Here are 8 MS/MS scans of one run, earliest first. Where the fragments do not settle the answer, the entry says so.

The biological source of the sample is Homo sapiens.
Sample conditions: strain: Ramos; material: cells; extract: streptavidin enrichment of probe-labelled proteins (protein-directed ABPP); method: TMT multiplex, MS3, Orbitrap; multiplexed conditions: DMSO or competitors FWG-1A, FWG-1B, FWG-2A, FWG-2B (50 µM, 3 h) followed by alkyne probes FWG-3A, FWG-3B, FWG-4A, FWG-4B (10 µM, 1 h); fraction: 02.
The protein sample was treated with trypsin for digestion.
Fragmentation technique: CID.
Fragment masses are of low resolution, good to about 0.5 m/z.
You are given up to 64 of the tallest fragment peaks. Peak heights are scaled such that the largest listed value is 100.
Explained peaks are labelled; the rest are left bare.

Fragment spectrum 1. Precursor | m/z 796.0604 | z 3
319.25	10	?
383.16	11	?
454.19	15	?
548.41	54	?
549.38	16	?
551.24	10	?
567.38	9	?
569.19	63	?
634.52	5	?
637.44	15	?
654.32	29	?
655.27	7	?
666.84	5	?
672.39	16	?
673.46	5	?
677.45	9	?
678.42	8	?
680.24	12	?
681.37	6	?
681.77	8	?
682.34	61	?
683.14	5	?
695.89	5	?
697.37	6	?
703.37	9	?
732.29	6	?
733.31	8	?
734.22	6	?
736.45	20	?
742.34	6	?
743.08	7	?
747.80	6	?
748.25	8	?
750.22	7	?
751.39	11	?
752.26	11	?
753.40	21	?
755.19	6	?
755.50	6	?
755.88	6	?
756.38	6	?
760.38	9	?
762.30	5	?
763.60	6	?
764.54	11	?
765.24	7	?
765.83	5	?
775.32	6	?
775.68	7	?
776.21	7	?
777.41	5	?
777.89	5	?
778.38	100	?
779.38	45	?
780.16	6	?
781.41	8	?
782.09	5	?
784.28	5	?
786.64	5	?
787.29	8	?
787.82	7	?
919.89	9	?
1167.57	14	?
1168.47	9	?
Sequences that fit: unknown

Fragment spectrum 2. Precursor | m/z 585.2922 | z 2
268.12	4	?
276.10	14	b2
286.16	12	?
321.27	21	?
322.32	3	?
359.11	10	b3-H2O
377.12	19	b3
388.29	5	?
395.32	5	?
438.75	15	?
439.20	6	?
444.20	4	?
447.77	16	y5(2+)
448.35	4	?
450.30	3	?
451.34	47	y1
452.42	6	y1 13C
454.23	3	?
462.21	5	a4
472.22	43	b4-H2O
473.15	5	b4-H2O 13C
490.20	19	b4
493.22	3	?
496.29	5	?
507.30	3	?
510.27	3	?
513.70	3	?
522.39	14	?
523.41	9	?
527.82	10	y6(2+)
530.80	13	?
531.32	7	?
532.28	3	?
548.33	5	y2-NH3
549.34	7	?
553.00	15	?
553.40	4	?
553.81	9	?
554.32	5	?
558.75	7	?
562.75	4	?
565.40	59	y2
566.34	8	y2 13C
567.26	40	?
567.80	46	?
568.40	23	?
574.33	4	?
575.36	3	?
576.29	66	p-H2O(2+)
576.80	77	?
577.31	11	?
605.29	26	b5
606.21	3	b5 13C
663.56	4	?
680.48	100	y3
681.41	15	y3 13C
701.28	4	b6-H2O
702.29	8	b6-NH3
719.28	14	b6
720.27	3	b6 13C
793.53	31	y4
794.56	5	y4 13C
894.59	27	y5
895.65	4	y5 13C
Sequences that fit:
#1 DC[Carbamidomethyl]TLDNK[TMTpro] (confident)

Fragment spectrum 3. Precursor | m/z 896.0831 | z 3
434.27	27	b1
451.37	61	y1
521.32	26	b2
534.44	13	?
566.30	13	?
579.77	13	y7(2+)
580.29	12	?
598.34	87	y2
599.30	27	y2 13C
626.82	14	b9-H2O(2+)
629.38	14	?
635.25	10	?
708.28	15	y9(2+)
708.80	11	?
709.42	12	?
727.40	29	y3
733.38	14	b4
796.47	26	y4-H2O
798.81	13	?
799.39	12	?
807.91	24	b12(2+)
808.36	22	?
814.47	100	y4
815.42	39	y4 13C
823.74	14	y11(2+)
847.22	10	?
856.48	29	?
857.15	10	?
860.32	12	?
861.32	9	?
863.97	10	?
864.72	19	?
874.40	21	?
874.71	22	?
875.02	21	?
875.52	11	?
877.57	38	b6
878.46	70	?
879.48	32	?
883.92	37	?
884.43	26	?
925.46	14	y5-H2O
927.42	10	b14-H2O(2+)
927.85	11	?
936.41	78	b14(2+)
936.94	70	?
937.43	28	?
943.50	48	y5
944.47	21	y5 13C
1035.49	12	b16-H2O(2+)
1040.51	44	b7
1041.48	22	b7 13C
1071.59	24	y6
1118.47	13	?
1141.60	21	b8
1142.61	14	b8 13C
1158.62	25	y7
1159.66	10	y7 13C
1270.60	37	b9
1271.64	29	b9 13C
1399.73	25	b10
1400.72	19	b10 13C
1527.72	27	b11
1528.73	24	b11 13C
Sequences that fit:
#1 [TMTpro]-ESPDGSYTEEQSQESEM[Oxidation]K[TMTpro] isolated at M+1 (confident)

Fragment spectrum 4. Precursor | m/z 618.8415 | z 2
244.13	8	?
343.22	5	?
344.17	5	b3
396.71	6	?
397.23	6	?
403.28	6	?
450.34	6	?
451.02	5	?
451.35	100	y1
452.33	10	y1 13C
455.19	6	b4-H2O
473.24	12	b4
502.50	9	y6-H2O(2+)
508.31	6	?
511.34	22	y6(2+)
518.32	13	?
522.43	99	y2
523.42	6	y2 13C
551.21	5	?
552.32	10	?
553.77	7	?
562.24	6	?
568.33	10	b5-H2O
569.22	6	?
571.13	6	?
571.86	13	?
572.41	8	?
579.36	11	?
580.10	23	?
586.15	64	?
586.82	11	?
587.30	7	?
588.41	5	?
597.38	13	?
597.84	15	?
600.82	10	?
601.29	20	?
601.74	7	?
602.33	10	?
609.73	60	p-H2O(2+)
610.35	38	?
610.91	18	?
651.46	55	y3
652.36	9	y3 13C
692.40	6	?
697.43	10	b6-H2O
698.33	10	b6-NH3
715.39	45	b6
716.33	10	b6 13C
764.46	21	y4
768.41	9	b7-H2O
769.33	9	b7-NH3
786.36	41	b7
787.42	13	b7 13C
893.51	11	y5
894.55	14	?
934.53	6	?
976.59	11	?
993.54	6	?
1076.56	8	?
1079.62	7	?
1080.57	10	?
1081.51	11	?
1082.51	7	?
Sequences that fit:
#1 SQQELEAK[TMTpro] (confident)

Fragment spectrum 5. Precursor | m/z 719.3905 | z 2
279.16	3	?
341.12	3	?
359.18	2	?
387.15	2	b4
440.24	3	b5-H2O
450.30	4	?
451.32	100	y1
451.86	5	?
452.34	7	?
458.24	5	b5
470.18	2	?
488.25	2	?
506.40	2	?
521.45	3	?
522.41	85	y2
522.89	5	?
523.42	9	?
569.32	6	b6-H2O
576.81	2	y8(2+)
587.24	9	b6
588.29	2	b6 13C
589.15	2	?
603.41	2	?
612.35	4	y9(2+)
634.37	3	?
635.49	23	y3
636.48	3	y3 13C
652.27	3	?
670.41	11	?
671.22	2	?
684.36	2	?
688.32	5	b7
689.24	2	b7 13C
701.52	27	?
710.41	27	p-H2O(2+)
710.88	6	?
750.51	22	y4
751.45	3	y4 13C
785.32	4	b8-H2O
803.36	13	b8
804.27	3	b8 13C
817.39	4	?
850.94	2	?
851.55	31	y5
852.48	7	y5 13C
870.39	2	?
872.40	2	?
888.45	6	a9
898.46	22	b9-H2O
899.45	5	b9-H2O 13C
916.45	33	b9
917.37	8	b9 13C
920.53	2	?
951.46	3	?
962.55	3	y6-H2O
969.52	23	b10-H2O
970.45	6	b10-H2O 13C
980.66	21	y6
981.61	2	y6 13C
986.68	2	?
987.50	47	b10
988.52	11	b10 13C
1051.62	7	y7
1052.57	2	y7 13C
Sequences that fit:
#1 VDATAETDLAK[TMTpro] (confident)

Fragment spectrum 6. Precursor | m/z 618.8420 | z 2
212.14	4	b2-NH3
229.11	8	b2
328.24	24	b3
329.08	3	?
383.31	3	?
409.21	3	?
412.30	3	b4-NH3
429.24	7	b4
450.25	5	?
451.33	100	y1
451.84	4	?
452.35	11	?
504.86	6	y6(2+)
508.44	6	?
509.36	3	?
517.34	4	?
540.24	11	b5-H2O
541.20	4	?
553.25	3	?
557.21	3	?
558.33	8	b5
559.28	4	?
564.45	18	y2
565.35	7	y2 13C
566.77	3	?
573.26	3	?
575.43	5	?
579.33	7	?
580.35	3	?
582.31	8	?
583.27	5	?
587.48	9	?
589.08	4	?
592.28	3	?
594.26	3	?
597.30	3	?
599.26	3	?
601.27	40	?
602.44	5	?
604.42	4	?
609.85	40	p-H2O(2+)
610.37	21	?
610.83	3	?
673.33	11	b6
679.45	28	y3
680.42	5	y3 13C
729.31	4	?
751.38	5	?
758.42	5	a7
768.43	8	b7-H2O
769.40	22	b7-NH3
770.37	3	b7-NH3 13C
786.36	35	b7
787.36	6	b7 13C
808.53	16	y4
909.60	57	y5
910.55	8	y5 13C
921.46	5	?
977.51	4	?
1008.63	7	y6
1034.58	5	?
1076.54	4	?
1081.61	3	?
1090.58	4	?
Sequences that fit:
#1 NNVTEDIK[TMTpro] (confident)

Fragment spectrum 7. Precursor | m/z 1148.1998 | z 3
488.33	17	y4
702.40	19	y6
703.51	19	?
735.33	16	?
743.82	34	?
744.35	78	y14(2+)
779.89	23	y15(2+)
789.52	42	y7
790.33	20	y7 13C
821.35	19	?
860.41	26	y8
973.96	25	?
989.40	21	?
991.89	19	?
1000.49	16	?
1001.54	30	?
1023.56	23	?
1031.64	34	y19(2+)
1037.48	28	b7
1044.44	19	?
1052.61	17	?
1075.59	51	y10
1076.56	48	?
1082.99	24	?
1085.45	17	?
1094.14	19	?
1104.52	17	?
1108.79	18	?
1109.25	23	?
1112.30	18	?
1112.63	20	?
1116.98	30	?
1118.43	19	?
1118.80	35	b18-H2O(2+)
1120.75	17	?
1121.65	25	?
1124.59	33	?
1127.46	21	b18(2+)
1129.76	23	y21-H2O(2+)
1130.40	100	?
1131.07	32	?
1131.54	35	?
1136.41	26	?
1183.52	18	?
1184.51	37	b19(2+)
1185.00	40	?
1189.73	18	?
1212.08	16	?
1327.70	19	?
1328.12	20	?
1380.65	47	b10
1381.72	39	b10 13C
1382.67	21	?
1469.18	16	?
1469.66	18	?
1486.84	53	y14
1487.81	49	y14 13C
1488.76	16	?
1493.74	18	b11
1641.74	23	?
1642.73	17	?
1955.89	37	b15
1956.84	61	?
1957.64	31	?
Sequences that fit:
#1 [TMTpro]-SGEDESQEDVLM[Oxidation]DEAPSNLSQASTLQANR isolated at M+1 (tentative)
#2 [TMTpro]-SGEDESQEDVLM[Oxidation]DEAPSNLSQ[Deamidated]ASTLQANR (doubtful)

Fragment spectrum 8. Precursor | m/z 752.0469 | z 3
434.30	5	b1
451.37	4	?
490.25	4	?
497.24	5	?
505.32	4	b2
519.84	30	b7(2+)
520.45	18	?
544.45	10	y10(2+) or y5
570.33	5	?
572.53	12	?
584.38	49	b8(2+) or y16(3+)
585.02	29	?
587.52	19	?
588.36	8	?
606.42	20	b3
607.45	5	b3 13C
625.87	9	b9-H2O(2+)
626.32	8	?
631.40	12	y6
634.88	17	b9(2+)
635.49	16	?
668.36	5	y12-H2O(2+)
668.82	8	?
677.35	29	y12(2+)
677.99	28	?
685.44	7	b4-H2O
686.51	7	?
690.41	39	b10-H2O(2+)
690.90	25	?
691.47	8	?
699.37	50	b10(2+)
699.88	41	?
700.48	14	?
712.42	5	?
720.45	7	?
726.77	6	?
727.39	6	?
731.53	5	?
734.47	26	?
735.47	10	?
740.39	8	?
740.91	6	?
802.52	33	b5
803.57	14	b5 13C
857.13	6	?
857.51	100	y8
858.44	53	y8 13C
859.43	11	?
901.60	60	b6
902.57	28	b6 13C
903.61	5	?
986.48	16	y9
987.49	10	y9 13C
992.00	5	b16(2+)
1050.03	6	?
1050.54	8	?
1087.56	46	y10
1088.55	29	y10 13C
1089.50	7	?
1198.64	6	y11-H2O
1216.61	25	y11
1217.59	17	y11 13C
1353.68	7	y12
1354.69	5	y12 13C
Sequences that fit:
#1 [TMTpro]-EATPVVHETEPESGSQPR (confident)